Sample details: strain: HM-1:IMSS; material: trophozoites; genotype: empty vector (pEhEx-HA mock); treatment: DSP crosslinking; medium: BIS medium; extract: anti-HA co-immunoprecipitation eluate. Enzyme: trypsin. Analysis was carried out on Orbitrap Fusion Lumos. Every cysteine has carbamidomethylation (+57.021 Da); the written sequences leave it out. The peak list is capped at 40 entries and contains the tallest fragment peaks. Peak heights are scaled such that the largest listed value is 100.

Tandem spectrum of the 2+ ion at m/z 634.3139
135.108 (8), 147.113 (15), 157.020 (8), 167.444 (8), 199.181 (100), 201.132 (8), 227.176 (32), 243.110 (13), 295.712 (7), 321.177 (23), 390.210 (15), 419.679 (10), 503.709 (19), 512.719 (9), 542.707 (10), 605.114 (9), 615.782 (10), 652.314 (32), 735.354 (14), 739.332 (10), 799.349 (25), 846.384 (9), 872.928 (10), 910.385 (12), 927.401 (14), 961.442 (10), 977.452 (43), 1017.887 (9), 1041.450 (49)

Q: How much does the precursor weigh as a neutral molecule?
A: Neutral mass: 1266.613 Da; formula: (m/z − 1.00728) × 2.

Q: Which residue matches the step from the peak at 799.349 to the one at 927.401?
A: The step is 128.052; glutamine (Q) has residue mass 128.059 and matches it.

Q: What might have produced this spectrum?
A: IINQM[Oxidation]TTESSK
ID confidence: 0.99

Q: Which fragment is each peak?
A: 147.113 is y1; 321.177 is y3; 652.314 is y6; 799.349 is y7; 927.401 is y8; 1041.450 is y9; 227.176 is b2; 735.354 is y7-CH4SO; 910.385 is y8-NH3; 977.452 is y9-CH4SO; 512.719 is y9-NH3++; 199.181 is a2; 243.110 is internal-NQ

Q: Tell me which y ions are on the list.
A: y1, y3, y6, y7, y8 and y9.

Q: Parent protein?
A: Vacuolar protein sorting-associated protein (EHI_012580, C4LTP4), residues 1784 to 1794.

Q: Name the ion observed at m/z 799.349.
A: m/z 799.349 is due to y7, that is, the last 7 residues (MTTESSK), charge 1+.

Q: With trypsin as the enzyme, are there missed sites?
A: It has none.